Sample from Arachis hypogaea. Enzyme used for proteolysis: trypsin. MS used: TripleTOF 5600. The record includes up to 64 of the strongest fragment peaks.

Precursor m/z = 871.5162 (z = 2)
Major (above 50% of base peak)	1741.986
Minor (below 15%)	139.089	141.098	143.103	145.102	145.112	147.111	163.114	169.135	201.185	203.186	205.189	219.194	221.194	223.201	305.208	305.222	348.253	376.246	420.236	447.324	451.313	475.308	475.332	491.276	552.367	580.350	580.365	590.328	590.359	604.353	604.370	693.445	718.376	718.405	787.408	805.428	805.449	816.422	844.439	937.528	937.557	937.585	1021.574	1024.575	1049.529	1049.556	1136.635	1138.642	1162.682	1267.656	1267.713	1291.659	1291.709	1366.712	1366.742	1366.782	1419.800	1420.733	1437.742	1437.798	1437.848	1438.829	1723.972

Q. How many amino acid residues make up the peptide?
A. It has 10 residues.

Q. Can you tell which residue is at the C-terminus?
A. Lysine, symbol K.

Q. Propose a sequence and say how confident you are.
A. (+304.21)-AVENSPFLEK(+304.21)
Estimated confidence: 99%

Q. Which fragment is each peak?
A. 451.313 -> y1, 580.365 -> y2, 693.445 -> y3, 937.557 -> y5, 1024.575 -> y6, 1138.642 -> y7, 1267.656 -> y8, 1366.742 -> y9, 376.246 -> b1, 475.308 -> b2, 604.353 -> b3, 718.405 -> b4, 805.428 -> b5, 1049.556 -> b7, 1291.659 -> b9, 787.408 -> b5-H2O, 348.253 -> a1, 447.324 -> a2, 1741.986 -> p, 305.208 -> cleaved tag

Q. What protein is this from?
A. Histidine kinase/HSP90-like ATPase domain-containing protein (Ahy_A07g031110, A0A445C2X2), residues 472 to 481; it is shared, with other genes numbering 3.